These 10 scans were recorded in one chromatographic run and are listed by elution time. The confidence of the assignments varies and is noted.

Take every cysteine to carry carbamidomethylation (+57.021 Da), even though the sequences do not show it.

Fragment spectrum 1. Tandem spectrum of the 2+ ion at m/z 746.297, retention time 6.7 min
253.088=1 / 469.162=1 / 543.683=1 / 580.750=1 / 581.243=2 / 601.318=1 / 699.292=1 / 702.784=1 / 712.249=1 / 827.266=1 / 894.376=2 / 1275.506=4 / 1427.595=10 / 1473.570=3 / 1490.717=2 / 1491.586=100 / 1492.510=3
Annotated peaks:
ion	m/z
y7	894.376
y9²⁺	580.750
y10	1275.506
y11²⁺	702.784
b4	469.162
b6	712.249
b7	827.266
y5-CH4SO	601.318
precursor	1491.586
Suggested sequence: SEDHENDEEM(ox)IK (prob. 90%)

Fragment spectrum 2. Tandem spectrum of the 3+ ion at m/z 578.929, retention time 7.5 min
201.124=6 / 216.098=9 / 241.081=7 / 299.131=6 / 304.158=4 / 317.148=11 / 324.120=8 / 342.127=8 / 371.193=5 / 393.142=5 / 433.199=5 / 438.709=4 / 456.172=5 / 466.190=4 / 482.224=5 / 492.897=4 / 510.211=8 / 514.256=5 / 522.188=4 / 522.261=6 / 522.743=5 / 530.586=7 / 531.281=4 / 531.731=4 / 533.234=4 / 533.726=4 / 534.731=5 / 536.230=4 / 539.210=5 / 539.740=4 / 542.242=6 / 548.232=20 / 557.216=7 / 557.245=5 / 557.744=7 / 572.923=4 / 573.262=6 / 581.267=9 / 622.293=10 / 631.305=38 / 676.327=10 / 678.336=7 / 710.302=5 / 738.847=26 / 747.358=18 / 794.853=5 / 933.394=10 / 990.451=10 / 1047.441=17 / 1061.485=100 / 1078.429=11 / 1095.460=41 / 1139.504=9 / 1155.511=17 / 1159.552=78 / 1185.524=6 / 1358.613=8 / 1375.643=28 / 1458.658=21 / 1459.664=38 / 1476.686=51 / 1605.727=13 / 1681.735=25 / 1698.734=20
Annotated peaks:
ion	m/z
y2	304.158
y3	433.199
y4	548.232
y5	676.327
y6	747.358
y7²⁺	438.709
y8	990.451
y9	1061.485
y11²⁺	631.305
y12	1375.643
y13	1476.686
y13²⁺	738.847
y14	1605.727
y11-H2O²⁺	622.293
y12-NH3	1358.613
y13-H2O	1458.658
y13-NH3	1459.664
y14-NH3²⁺	794.853
b2-H2O	241.081
b3-H2O	342.127
b4-H2O	456.172
b5-H2O	557.216
precursor-H2O³⁺	572.923
precursor-NH3³⁺	573.262
int. TV	201.124
int. TN	216.098
Suggested sequence: EETNTVANEAKDEER (prob. 99%)

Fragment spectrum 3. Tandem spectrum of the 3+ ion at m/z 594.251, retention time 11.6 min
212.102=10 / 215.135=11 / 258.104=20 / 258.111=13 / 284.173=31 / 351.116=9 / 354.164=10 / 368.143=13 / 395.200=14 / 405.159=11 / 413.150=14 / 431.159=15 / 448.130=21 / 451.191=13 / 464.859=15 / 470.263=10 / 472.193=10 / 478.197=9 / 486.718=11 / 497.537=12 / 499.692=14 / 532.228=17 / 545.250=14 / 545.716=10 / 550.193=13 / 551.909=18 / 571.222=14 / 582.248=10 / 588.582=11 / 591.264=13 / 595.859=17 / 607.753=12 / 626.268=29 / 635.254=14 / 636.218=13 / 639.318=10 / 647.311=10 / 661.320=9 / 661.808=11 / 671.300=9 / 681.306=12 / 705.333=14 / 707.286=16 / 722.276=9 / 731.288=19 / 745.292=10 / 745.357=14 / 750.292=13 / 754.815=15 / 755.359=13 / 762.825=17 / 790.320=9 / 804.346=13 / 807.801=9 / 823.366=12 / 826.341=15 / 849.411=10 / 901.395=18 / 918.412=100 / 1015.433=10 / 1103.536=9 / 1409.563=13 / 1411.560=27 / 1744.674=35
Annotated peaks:
ion	m/z
y2	284.173
y5²⁺	354.164
y7	918.412
y9²⁺	582.248
b2	258.111
y3-H2O	395.200
y6-NH3	804.346
y7-NH3	901.395
y7-NH3²⁺	451.191
y8-NH3	1015.433
b6-H2O	731.288
precursor-NH3³⁺	588.582
int. PNYME	635.254
Suggested sequence: QEICSMNPNYMEHK (prob. 90%)

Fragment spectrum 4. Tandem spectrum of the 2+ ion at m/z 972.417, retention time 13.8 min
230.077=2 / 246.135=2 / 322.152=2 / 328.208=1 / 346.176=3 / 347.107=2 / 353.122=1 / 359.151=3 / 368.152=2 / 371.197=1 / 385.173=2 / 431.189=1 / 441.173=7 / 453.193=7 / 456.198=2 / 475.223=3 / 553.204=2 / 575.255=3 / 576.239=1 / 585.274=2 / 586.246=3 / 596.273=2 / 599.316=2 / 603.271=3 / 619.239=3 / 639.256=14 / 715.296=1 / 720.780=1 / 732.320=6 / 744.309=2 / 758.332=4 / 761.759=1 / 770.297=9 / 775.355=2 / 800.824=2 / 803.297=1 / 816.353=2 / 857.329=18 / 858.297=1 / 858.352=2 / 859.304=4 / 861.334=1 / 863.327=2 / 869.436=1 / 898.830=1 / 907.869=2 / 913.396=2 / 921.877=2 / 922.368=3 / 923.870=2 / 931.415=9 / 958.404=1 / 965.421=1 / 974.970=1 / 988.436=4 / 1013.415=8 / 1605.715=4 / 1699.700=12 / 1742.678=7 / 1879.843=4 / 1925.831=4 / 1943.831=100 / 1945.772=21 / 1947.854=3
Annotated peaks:
ion	m/z
y2	322.152
y3	453.193
y5	639.256
y6	770.297
y7	857.329
y9	1013.415
y15	1699.700
b3	346.176
b4	475.223
b6	732.320
b8	931.415
b9	988.436
y5-CH4SO	575.255
b5-H2O	585.274
b5-NH3	586.246
b6-NH3	715.296
b8-H2O	913.396
precursor	1943.831
Suggested sequence: IMTEQEAQGVSMGEMM(ox)R (prob. 90%) / IMTEQEAQGVSMGEM(ox)MR (prob. 10%)

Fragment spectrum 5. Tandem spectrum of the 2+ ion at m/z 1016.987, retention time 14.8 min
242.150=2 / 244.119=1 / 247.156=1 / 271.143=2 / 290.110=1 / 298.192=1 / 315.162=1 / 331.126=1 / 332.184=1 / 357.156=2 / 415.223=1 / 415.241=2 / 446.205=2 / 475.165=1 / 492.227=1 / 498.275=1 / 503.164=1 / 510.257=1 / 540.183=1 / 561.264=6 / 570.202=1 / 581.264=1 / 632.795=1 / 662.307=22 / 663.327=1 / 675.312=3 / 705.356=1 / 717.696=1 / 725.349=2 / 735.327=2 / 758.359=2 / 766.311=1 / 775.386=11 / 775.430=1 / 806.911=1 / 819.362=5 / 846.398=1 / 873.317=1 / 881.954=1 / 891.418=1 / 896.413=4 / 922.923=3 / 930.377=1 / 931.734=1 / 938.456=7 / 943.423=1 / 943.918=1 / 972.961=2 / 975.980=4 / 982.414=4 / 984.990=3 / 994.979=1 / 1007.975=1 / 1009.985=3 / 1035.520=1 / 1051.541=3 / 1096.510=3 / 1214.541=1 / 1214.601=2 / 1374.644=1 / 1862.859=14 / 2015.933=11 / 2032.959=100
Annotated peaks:
ion	m/z
y6	662.307
y7	775.386
y8	938.456
y9	1051.541
y10	1214.601
y16²⁺	896.413
y17	1862.859
b3	242.150
b6	561.264
b7	675.312
b9	819.362
b10	982.414
y3-NH3	315.162
y7-NH3	758.359
y17-H2O²⁺	922.923
y18-NH3²⁺	972.961
precursor-CH4SO²⁺	984.990
precursor-H2O²⁺	1007.975
precursor	2032.959
int. TND	331.126
Suggested sequence: AVATAM(ox)NGSYLYITNDQGK (prob. 99%)

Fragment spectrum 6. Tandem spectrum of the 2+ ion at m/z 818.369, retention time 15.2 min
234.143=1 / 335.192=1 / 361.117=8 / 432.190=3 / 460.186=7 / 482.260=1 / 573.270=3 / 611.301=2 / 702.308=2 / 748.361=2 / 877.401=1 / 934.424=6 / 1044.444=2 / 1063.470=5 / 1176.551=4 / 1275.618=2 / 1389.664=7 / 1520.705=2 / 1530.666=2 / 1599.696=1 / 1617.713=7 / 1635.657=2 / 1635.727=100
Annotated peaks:
ion	m/z
y2	234.143
y3	335.192
y4	482.260
y5	611.301
y6	748.361
y7	877.401
y8	934.424
y9	1063.470
y10	1176.551
y11	1275.618
y12	1389.664
y13	1520.705
b3	361.117
b4	460.186
b5	573.270
b6	702.308
a4	432.190
precursor	1635.727
Suggested sequence: DMNVLEGEHEFTSK (prob. 99%)

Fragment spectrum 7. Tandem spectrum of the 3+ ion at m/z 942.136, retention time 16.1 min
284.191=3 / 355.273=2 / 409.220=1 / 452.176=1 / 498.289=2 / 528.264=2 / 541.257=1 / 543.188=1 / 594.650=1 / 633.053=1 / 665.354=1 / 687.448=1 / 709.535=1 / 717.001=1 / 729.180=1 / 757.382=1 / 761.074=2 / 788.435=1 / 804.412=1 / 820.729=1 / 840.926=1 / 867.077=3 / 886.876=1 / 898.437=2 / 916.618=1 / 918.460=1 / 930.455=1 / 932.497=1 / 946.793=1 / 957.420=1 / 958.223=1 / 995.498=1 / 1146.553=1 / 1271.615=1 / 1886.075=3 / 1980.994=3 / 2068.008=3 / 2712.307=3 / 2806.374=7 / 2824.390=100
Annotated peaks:
ion	m/z
y8	918.460
y9²⁺	528.264
y18	1980.994
y19	2068.008
b3	284.191
b5	498.289
b7	757.382
precursor	2824.390
Suggested sequence: LLGVDMQSSVDTGLQPQHPHYVSTSK (prob. 60%) / other (prob. 40%)

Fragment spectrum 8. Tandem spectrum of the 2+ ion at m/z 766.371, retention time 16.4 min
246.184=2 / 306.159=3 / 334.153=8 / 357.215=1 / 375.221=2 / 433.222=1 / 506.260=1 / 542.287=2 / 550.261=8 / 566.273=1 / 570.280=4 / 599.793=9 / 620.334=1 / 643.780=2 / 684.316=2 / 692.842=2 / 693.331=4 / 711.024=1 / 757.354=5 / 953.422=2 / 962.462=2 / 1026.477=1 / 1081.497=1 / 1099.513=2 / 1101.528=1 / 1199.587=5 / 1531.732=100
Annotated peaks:
ion	m/z
y2	246.184
y3	375.221
y4	506.260
y8	962.462
y9	1099.513
y9²⁺	550.261
y10²⁺	599.793
y11²⁺	692.842
b2	334.153
b3	433.222
b4	570.280
b5	684.316
b8	1026.477
b10²⁺	643.780
y3-H2O	357.215
y9-H2O	1081.497
a2	306.159
a4	542.287
precursor-H2O²⁺	757.354
precursor	1531.732
Suggested sequence: FWVHNDNLMEVK (prob. 99%)

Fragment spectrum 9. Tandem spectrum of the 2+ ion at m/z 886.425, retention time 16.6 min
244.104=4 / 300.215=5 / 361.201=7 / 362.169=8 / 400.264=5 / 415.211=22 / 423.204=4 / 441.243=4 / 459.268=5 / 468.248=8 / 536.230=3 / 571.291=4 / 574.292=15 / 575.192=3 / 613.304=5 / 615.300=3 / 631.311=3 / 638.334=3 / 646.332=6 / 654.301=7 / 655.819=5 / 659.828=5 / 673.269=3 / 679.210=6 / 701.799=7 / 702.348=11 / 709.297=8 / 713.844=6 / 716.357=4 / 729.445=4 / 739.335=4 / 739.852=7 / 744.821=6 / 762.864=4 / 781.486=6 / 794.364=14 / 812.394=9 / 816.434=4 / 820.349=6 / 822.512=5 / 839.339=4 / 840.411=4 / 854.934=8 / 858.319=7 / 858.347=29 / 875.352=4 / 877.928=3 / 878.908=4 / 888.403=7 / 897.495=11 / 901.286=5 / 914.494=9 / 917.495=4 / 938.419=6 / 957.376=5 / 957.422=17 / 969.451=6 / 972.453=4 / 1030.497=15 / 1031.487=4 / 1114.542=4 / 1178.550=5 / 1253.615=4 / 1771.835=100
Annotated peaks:
ion	m/z
y7	673.269
y9	858.347
y10	957.422
y16²⁺	794.364
b5	574.292
b7	702.348
b9	914.494
precursor-NH3²⁺	877.928
precursor	1771.835
Suggested sequence: ALLEM(ox)AGLVGQHQGGGSM (prob. 90%)

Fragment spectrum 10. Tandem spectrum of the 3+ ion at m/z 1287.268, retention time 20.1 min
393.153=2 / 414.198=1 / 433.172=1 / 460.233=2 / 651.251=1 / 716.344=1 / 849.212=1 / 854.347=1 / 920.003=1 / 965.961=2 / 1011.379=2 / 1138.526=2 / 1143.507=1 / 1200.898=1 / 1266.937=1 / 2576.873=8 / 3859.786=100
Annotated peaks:
ion	m/z
y4	460.233
y17²⁺	965.961
b3	393.153
b6	651.251
b9-NH3	1011.379
precursor	3859.786
Suggested sequence: NFMGNSFETISSTGSNAAIIHYSPPVENSSM(ox)IDPTK (prob. 60%) / other (prob. 40%)

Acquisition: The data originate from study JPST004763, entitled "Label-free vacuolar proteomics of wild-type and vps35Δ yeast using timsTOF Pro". In terms of species, the sample is from Saccharomyces cerevisiae. The sample: strain: BY4741; material: isolated vacuoles; genotype: vps35 deletion; time: stationary phase. The protease used was trypsin. What were the spectra measured on? timsTOF Pro.